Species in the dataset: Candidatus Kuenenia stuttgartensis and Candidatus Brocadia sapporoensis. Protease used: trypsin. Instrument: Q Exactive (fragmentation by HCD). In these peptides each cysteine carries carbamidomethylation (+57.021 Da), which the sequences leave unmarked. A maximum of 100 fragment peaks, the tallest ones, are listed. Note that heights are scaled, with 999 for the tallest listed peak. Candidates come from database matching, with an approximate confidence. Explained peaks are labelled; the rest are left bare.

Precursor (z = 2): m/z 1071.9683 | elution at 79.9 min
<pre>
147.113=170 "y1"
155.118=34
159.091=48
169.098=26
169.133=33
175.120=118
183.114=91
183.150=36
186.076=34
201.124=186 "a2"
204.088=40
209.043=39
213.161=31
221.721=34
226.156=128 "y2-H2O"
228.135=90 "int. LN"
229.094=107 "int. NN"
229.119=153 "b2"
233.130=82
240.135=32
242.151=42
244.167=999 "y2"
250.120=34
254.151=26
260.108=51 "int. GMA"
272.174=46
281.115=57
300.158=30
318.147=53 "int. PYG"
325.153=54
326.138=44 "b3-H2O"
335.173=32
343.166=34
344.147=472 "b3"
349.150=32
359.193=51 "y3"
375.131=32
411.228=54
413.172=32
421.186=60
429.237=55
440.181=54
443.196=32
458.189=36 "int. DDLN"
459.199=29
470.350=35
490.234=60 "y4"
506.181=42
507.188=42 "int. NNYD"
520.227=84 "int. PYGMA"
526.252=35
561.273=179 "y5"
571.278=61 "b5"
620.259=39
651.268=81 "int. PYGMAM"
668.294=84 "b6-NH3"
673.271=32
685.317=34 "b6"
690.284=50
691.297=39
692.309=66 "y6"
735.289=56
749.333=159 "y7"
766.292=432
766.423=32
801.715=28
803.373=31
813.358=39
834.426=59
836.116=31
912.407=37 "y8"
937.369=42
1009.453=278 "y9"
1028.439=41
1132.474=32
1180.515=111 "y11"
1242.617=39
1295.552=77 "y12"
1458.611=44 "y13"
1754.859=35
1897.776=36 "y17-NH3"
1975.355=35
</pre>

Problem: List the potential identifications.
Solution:
#1 LDDLNNYDGNPYGMAMDPK [confident]